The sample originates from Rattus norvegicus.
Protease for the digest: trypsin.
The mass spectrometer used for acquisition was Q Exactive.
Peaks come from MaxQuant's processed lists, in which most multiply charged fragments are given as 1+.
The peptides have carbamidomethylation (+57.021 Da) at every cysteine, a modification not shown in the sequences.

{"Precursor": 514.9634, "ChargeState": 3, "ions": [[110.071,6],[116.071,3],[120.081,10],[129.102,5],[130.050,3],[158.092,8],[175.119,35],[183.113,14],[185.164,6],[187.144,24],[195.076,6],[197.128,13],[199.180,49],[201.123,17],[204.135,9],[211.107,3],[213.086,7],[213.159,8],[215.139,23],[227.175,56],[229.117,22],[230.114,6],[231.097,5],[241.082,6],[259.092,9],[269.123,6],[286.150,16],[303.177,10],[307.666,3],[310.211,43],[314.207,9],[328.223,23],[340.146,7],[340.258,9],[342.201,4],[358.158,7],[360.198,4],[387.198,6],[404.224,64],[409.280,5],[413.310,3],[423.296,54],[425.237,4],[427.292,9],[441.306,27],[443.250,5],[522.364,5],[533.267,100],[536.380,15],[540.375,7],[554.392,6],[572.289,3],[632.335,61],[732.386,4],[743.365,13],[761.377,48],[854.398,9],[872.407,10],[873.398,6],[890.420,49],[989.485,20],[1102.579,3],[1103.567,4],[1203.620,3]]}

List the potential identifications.
ILITIVEEVETQR
Posterior probability: 99%

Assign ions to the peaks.
158.09 y1-NH3 | 175.12 y1 | 185.16 internal IV-CO | 187.14 internal IT-CO | 197.13 internal IT-H2O | 199.18 a2 | 201.12 internal VE-CO | 211.11 internal VE-H2O | 213.09 internal ET-H2O | 213.16 internal IV | 215.14 internal IT | 227.18 b2 | 229.12 internal VE | 230.11 internal TQ | 231.10 internal ET | 241.08 internal EE-H2O | 259.09 internal EE | 286.15 y2-NH3 | 303.18 y2 | 307.67 y5-H2O 2+ | 310.21 internal LIT-H2O | 314.21 internal TIV | 328.22 internal LIT | 340.26 b3 | 342.20 internal IVE | 358.16 internal VEE | 387.20 y3-NH3 | 404.22 y3 | 413.31 a4 | 423.30 b4-H2O | 427.29 internal ITIV | 441.31 b4 | 443.25 internal TIVE | 533.27 y4 | 536.38 b5-H2O | 554.39 b5 | 632.34 y5 | 743.37 y6-H2O | 761.38 y6 | 872.41 y7-H2O | 873.40 y7-NH3 | 890.42 y7 | 989.49 y8 | 1102.58 y9 | 1203.62 y10

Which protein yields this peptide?
Plectin (Plec, P30427), residues 3427 to 3439; it is shared, with other genes numbering 1.